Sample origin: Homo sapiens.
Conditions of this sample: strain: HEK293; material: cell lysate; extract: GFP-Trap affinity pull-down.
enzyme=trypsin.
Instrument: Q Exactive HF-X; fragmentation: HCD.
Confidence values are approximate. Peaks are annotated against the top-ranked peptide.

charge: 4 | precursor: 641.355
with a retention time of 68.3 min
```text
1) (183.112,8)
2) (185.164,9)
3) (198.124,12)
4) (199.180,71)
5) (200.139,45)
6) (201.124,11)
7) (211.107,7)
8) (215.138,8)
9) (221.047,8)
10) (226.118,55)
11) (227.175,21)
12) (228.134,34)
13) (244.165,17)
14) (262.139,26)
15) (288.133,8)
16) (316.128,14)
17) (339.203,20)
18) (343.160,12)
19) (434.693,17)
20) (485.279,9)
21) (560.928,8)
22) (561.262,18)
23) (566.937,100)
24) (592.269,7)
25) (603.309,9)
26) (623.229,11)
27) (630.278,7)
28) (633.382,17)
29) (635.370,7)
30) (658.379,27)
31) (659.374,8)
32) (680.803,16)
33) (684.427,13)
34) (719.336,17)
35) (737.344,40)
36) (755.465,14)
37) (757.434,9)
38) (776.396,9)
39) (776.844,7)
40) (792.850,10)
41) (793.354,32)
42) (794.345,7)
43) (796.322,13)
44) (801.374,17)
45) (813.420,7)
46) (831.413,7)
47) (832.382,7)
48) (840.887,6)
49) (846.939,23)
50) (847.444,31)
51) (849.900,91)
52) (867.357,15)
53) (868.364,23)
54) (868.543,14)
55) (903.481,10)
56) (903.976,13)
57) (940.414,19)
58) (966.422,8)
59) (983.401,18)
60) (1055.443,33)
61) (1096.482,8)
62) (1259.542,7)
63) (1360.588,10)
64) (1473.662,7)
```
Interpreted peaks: y(2) (244.165), y(6) (658.379), y(7) (757.434), b(15)++ (846.939), b(16)++ (903.481), b(18)+++ (659.374), b(2)-H2O (211.107), a(2) (201.124), b(15)++ isotope (847.444), b(16)++ isotope (903.976)
Proposed peptide: EVIKEKGLEHVTVDDLVAEITPK
P(correct): 0.60
Neutral mass: 2561.391 Da